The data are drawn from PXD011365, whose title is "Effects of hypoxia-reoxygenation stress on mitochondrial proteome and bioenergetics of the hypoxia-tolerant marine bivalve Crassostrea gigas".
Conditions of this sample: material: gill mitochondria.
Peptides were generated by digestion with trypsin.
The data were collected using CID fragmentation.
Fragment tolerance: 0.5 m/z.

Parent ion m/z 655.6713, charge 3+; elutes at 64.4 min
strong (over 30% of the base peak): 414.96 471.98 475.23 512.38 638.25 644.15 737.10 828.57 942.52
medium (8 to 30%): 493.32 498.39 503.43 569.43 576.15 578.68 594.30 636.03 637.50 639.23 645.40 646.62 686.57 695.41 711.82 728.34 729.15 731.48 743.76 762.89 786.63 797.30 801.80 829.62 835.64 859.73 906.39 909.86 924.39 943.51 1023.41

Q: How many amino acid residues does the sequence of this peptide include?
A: 17 residues long.

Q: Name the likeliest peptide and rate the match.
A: ETYVTTDNVNPNLMLLK (confidence 99%)

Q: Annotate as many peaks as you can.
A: 414.96 is y7++, 471.98 is y8++, 475.23 is b4-H2O, 493.32 is b4, 503.43 is b9-H2O++, 512.38 is b9++, 569.43 is b10++, 578.68 is y10++, 594.30 is b5, 636.03 is y11++, 686.57 is y12++, 695.41 is b6, 731.48 is y6, 737.10 is y13++, 786.63 is y14++, 828.57 is y7, 829.62 is y7 isotope, 906.39 is b8-H2O, 924.39 is b8, 942.52 is y8, 943.51 is y8 isotope, 1023.41 is b9

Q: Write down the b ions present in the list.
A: b4, b5, b6, b8, b9 and b10.

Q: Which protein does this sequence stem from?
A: Metalloendopeptidase (CGI_10025876, K1QWK6), residues 458 to 474; number of other genes with the same peptide: 2.

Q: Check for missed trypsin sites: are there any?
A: Missed cleavages: none.